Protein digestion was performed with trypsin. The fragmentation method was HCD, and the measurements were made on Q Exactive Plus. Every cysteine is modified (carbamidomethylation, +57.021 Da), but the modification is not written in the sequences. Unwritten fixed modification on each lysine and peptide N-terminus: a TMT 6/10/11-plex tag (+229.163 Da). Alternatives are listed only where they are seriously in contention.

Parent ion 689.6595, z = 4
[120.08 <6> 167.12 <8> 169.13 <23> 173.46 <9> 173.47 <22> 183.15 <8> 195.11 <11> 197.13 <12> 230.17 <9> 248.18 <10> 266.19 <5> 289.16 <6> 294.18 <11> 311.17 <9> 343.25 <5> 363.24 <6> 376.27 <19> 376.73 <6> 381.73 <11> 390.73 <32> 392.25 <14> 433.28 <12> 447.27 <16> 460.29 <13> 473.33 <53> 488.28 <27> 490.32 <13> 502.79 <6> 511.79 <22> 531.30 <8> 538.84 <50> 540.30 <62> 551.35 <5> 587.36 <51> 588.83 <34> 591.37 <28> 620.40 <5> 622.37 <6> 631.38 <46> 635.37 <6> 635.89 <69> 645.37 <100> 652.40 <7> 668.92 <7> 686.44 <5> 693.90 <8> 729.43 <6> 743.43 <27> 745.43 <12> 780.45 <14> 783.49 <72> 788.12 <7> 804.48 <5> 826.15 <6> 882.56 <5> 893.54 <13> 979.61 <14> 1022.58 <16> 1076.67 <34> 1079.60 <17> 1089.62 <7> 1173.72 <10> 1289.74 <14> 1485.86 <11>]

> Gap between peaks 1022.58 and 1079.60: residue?
The residue matching the gap of 57.02 is glycine (G), residue mass 57.02.

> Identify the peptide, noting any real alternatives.
#1 ALHTQIEGPIPVPPPPVPVNPK, probability 0.99

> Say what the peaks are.
  167.12 internal PP-CO
  169.13 internal PV-CO
  195.11 internal PP
  197.13 internal PV
  230.17 intact tag
  294.18 internal PVP
  311.17 internal PVN
  376.27 y1
  381.73 b5-H2O 2+
  390.73 b5 2+
  392.25 y5 2+
  447.27 b6 2+
  473.33 y2
  488.28 internal PVPPP
  502.79 b7-H2O 2+
  511.79 b7 2+
  531.30 b8-H2O 2+
  538.84 y8 2+
  540.30 b8 2+
  551.35 b3
  587.36 y3
  588.83 b9 2+
  635.89 y10 2+
  645.37 b10 2+
  652.40 b4
  686.44 y4
  693.90 b11 2+
  743.43 b12 2+
  780.45 b5
  783.49 y5
  882.56 y6
  893.54 b6
  979.61 y7
  1022.58 b7
  1076.67 y8
  1079.60 b8
  1173.72 y9
  1289.74 b10
  1485.86 b12

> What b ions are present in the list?
b3, b4, b5, b6, b7, b8, b9, b10, b11 and b12.

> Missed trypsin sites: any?
No.

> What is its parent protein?
Uncharacterized protein (CTHT_0068610, G0SH41, Chaetomium thermophilum), residues 50 to 71.